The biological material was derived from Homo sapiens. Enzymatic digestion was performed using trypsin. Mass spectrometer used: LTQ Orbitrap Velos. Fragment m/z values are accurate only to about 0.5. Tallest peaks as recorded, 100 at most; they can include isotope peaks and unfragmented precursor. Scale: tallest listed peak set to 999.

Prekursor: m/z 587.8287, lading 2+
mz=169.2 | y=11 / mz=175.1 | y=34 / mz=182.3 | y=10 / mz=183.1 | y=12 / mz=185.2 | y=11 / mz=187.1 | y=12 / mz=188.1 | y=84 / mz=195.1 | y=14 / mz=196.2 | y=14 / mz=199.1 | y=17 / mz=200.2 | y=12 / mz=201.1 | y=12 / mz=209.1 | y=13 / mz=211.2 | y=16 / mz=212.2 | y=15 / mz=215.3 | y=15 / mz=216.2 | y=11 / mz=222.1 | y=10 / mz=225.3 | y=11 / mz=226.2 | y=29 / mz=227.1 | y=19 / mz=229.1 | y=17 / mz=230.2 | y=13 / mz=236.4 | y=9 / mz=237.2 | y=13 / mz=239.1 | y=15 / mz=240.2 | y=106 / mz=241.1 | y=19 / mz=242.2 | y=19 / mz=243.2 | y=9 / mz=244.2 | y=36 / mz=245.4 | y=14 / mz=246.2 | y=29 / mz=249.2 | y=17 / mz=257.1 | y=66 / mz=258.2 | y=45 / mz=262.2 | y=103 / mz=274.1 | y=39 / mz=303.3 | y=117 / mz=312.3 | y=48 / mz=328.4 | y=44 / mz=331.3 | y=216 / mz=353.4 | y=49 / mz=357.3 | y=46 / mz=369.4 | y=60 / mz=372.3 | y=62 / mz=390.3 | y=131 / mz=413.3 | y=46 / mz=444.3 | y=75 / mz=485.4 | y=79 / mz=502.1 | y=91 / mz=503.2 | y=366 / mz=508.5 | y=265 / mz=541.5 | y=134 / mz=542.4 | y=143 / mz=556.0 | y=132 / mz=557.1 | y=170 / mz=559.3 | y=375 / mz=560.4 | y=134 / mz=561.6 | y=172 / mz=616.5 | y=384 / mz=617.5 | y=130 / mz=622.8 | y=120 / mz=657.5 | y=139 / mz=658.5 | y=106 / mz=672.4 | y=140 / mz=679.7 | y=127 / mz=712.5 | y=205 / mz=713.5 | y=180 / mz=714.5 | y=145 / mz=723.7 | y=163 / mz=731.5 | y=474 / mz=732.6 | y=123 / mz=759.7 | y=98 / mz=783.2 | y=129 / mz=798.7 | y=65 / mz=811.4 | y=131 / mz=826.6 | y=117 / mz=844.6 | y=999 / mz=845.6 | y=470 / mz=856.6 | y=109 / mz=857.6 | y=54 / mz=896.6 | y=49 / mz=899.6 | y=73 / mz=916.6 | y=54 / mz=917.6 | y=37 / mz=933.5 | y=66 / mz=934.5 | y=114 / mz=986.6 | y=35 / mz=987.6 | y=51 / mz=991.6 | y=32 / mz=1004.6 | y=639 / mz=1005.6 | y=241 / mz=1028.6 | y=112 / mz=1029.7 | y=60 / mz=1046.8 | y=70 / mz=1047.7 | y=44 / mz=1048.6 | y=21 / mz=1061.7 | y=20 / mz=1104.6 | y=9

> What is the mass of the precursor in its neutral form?
The m/z less the proton mass (1.00728), all multiplied by 2, is 1173.643 Da.

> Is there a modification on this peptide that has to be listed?
Yes. Reportable: carbamidomethylation on the N-terminus and carbamidomethylation on C2.

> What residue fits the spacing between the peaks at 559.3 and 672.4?
gap=113.1; residue=leucine or isoleucine (L/I); residue mass=113.1

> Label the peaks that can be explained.
262.2: y2 +DK | 390.3: y3 +K | 616.5: y5 +IL | 731.5: y6 +D | 844.6: y7 +L | 1004.6: y8 +C[Carbamidomethyl] | 331.3: b2 +[Carbamidomethyl]-IC[Carbamidomethyl] | 444.3: b3 +L | 559.3: b4 +D | 672.4: b5 +I | 1028.6: b8 +LKD | 244.2: y2-H2O | 372.3: y3-H2O | 485.4: y4-H2O | 357.3: y6-H2O^2 | 826.6: y7-H2O | 986.6: y8-H2O | 987.6: y8-NH3 | 896.6: b7-NH3 | 303.3: a2 | 503.2: y8^2 or y4 | 560.4: b4 isotope | 617.5: y5 isotope | 732.6: y6 isotope | 845.6: y7 isotope | 1005.6: y8 isotope | 1029.7: b8 isotope

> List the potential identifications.
[Carbamidomethyl]-IC[Carbamidomethyl]LDILKDK
ID confidence: 90%

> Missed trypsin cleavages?
1 altogether: after K7.

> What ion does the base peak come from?
m/z 844.6 is y7: the last 7 residues (LDILKDK), charge 1+.

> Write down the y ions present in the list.
y2, y3, y5, y6, y7 and y8.